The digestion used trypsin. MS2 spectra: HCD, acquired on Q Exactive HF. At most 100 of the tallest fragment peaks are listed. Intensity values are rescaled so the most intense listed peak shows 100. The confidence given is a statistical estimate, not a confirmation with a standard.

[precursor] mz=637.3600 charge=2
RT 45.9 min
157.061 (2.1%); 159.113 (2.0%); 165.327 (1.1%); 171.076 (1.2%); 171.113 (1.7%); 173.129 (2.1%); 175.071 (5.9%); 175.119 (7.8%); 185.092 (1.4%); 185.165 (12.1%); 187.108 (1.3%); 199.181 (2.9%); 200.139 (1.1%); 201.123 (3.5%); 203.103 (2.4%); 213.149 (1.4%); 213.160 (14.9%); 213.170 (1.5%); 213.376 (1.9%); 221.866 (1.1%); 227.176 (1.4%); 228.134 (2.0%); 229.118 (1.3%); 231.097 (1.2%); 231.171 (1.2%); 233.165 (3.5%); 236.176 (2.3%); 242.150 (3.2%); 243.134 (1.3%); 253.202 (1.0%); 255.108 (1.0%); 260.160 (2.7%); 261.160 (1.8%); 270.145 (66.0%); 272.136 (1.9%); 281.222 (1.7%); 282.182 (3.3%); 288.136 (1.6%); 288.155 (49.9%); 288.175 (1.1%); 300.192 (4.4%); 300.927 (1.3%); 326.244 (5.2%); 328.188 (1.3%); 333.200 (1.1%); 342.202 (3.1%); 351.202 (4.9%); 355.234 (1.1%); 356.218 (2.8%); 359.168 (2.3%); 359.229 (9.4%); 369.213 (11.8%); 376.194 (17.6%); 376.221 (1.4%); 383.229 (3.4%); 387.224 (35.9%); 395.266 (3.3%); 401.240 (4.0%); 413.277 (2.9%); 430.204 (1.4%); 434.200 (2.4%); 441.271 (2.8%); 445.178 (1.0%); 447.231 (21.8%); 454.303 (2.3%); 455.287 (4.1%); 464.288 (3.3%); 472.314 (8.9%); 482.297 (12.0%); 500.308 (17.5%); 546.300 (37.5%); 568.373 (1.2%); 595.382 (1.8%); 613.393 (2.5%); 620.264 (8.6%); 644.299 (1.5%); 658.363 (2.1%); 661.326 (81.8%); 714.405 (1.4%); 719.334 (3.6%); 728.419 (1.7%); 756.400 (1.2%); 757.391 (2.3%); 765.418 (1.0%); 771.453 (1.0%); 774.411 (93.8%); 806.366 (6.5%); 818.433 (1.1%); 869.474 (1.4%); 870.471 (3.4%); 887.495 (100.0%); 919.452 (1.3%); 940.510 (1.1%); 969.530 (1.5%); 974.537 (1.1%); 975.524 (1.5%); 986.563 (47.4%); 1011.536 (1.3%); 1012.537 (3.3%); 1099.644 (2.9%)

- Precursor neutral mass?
  That works out to 1272.705 Da: (m/z − 1.00728) × 2.

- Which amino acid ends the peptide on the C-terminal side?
  The residue is arginine (R).

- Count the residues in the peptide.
  The peptide is 12 residues long.

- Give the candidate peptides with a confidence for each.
  1. SSIVLIDVASNR	very high, 99%

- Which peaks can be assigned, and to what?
  887.50 y8+, 774.41 y7+, 661.33 y6+, 270.15 b3-H2O+, 288.16 b3+, 986.56 y9+, 546.30 y5+, 387.22 b4+, 447.23 y4+, 376.19 y3+, 500.31 b5+, 213.16 IV internal, 185.17 IV-CO internal, 482.30 b5-H2O+, 369.21 b4-H2O+, 359.23 a4+, 472.31 a5+, 175.12 y1+, 175.07 b2+, 326.24 IVL internal, 300.19 SIV internal, 201.12 SI internal, 870.47 y8-NH3+, 282.18 SIV-H2O internal, 342.20 LID internal, 1099.64 y10+, 199.18 LI-CO internal, 413.28 SIVL internal, 441.27 VLID internal, 260.16 a3+, 613.39 b6+, 757.39 y7-NH3+, 359.17 y3-NH3+, 157.06 b2-H2O+, 173.13 SI-CO internal, 272.14 y2-NH3+, 595.38 b6-H2O+, 171.11 VA internal, 728.42 b7+, 969.53 y9-NH3+, 644.30 y6-NH3+, 430.20 y4-NH3+, 227.18 LI internal, 229.12 ID internal, 328.19 IDV internal, 756.40 y7-H2O+

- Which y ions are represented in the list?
  y1, y3, y4, y5, y6, y7, y8, y9 and y10.

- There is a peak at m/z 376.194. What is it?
  The signal at m/z 376.194 is annotated y3+: the last 3 residues (SNR), charge 1+.

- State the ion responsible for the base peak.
  What appears at m/z 887.495 is y8+, namely the last 8 residues (LIDVASNR), charge 1+.